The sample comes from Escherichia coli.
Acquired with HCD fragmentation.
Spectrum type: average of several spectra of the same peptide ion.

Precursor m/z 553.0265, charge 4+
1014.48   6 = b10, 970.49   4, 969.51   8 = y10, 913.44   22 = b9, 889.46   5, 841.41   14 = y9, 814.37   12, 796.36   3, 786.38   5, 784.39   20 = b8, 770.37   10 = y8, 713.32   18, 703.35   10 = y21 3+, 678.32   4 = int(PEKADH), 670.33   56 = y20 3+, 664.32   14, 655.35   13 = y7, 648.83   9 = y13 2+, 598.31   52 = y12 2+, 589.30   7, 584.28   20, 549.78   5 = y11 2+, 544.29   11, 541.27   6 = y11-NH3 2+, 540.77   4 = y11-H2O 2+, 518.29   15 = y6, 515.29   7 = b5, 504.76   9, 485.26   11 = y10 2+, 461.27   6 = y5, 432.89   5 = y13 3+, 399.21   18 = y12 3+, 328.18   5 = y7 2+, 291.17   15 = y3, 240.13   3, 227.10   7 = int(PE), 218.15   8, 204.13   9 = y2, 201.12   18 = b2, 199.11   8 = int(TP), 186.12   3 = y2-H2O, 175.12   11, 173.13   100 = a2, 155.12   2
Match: TVSRAPGDETPEKADHGGISGK
Confidence in the match: 0.99
Chemical formula: C91H149N29O35; Intensity explained: 78%; Backbone bonds with an ion: 15 of 21; Taxon: Escherichia coli